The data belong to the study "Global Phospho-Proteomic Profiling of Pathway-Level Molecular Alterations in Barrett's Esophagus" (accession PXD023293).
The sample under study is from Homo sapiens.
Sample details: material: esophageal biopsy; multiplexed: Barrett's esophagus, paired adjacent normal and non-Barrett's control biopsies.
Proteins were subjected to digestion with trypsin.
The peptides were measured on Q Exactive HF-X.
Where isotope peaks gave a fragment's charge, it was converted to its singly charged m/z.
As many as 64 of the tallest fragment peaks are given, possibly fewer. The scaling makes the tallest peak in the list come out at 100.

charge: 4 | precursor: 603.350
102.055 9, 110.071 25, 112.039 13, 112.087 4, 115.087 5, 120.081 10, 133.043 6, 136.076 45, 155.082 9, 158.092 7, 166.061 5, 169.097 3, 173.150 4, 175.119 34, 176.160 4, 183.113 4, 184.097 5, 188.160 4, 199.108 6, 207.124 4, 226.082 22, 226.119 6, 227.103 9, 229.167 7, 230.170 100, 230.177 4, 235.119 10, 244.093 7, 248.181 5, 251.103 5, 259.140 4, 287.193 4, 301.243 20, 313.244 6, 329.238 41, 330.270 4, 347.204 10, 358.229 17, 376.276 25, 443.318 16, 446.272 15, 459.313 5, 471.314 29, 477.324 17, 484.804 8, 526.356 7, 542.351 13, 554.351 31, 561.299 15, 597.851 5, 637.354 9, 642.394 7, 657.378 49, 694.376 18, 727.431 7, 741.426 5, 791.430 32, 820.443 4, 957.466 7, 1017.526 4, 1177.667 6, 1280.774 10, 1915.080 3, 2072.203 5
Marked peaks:
- imm. E, 102.055
- imm. C(cam), 133.043
- cleaved tag, 230.170
- a1, 301.243
- b1, 329.238
- y1, 376.276
- y2-H2O, 459.313
- y2, 477.324
- a3, 526.356
- b3, 554.351
- y3, 637.354
- y4, 694.376
- int(PGNTK[TMT6plex]), 727.431
- y5, 791.430
- y7, 1017.526
- b8, 1280.774
First choice: [TMT6plex]-VPQPGNTK[TMT6plex]IPEPGC[Carbamidomethyl]TK[TMT6plex]
Posterior probability: 0.99
Alternatives: none found
Modified residues: a TMT 6/10/11-plex tag on the N-terminus, a TMT 6/10/11-plex tag on K8, carbamidomethylation on C14 and a TMT 6/10/11-plex tag on K16 | Formula: C98[13C]12H183N24[15N]3O30S | Explained intensity: 41% | Bond coverage: 9 of 15 | From protein: Small proline-rich protein 3 (SPRR3, Q9UBC9) | Organism: Homo sapiens | Neutral mass: 2409.371 Da